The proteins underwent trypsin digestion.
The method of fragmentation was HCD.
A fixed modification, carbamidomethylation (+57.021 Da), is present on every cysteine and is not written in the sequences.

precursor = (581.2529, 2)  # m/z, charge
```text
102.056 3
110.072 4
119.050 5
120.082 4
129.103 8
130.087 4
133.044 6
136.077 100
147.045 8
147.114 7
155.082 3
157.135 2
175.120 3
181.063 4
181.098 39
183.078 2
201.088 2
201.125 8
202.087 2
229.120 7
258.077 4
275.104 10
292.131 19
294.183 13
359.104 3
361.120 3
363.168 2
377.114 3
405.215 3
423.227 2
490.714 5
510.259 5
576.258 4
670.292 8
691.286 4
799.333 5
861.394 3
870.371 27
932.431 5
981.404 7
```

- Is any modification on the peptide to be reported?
  Yep: deamidation on Q7.

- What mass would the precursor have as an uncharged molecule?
  1160.491 Da. Working: subtract the proton mass 1.00728 from the m/z, then multiply by 2.

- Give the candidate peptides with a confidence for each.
  YQAECSQ(deam)FK
Conf.: 99%

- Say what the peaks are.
  147.11 = y1 | 294.18 = y2 | 423.23 = y3 | 510.26 = y4 | 670.29 = y5 | 799.33 = y6 | 870.37 = y7 | 292.13 = b2 | 363.17 = b3 | 129.10 = y1-H2O | 130.09 = y1-NH3 | 405.22 = y3-H2O | 981.40 = y8-NH3 | 490.71 = y8-H2O^2+ | 275.10 = b2-NH3 | 183.08 = internal AE-H2O | 201.09 = internal AE | 359.10 = internal ECS-H2O | 361.12 = internal AEC | 377.11 = internal ECS | 102.06 = immonium E | 120.08 = immonium F | 133.04 = immonium C(cam) | 136.08 = immonium Y